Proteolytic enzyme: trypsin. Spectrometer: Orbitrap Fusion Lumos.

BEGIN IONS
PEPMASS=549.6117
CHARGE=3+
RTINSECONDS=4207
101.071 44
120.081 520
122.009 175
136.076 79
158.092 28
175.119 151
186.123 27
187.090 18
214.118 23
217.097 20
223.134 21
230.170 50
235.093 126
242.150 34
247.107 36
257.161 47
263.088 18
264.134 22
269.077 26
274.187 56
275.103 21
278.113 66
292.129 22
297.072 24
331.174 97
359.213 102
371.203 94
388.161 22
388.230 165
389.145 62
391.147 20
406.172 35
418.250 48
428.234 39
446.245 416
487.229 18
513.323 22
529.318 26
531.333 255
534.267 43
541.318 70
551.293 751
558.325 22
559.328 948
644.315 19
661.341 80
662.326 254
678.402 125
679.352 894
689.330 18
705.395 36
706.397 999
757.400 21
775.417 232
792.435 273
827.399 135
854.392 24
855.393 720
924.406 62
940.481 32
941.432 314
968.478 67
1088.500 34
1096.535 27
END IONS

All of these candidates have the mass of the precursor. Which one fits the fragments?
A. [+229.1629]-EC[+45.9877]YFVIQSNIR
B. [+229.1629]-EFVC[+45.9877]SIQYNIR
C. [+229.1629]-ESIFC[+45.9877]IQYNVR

[+229.1629]-ESIFC[+45.9877]IQYNVR, labeled C. Match counts for b and y ions: 2 for A, 2 for B and 15 for C.

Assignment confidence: confident
Peak labels: {"175.119": "y1", "274.187": "y2", "388.230": "y3", "551.293": "y4", "679.352": "y5", "792.435": "y6", "941.432": "y7", "1088.500": "y8", "359.213": "b1", "446.245": "b2", "559.328": "b3", "706.397": "b4", "855.393": "b5", "968.478": "b6", "1096.535": "b7", "158.092": "y1-NH3", "257.161": "y2-NH3", "371.203": "y3-NH3", "534.267": "y4-NH3", "662.326": "y5-NH3", "924.406": "y7-NH3", "428.234": "b2-H2O", "541.318": "b3-H2O", "418.250": "a2", "531.333": "a3", "678.402": "a4", "827.399": "a5", "940.481": "a6", "186.123": "int NV-CO", "214.118": "int NV", "235.093": "int C[+45.9877]I-CO", "242.150": "int IQ", "263.088": "int C[+45.9877]I", "264.134": "int QY-CO", "269.077": "int FC[+45.9877]-CO", "278.113": "int YN", "292.129": "int QY", "297.072": "int FC[+45.9877]", "391.147": "int C[+45.9877]IQ", "406.172": "int QYN", "101.071": "immonium Q", "120.081": "immonium F", "136.076": "immonium Y", "230.170": "cleaved tag"}